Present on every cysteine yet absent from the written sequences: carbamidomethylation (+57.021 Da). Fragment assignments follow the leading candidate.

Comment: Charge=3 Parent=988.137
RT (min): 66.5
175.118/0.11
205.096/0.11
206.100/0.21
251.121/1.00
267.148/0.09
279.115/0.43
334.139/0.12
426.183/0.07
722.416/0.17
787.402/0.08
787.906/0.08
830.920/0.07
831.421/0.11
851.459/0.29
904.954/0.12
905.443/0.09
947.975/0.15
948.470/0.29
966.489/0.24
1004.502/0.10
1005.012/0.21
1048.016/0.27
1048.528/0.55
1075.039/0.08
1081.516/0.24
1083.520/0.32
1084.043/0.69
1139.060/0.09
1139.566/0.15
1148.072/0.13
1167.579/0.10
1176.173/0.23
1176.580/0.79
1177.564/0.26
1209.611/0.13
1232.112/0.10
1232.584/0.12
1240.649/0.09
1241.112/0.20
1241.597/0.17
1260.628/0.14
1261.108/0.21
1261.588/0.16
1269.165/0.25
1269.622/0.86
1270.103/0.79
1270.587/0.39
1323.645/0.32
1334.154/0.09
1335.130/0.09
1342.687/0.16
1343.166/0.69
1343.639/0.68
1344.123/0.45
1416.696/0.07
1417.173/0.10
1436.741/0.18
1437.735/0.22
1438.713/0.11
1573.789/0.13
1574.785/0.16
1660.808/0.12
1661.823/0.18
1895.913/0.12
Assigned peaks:
ion	m/z
y1	175.118
y6	722.416
y7	851.459
y8	966.489
y9	1081.516
y10	1209.611
y11	1323.645
y12	1436.741
y13	1573.789
y13++	787.402
y14	1660.808
y14++	830.920
y16++	947.975
y17++	1004.502
y18++	1048.016
b2	279.115
b3	426.183
y8-H2O	948.470
y19-NH3++	1075.039
y20-NH3++	1139.060
y21-NH3++	1167.579
y22-NH3++	1232.112
y23-NH3++	1260.628
y24-NH3++	1334.154
a2	251.121
FGE internal	334.139
y13++ iso1	787.906
y14++ iso1	831.421
y17++ iso1	1005.012
y20-NH3++ iso1	1139.566
y12 iso1	1437.735
y13 iso1	1574.785
y14 iso1	1661.823
Sequences that fit:
1. MFFGEGQASLSFSHLNKDDEGLYTLR (confident, 99%)
Monoisotopic mass: 2961.3967 Da; Intensity explained: 40%; Backbone bonds with an ion: 15 of 25; Protein: Myomesin 2 (Myom2, Q14BI5); Protein positions: 331-356; Precursor neutral mass: 2961.389 Da

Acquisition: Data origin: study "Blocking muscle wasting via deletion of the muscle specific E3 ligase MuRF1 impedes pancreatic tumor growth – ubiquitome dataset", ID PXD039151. The sample material stems from Mus musculus. Proteins were cut into peptides with trypsin. Run on Orbitrap Fusion Lumos, fragmented with HCD.